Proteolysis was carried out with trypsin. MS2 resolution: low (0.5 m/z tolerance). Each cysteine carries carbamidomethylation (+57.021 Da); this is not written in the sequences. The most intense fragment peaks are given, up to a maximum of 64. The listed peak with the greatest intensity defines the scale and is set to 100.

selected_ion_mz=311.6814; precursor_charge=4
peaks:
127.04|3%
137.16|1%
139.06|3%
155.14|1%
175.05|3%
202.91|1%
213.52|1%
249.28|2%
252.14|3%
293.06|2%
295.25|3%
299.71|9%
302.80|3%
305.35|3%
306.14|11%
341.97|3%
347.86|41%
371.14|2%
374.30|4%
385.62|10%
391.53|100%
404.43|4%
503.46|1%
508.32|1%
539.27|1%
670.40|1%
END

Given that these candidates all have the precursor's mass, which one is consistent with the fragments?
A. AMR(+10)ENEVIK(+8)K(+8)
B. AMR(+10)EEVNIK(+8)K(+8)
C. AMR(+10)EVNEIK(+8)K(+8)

Answer: A
Tally of matched b and y ions: 9 for A, 6 for B and 6 for C.

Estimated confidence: confident, 99%
Matched peaks:
  391.53 y_9^3
  347.86 y_8^3
  385.62 y_9-H2O^3
  404.43 y_3
  252.14 y_4^2
  175.05 a_2
  371.14 b_6^2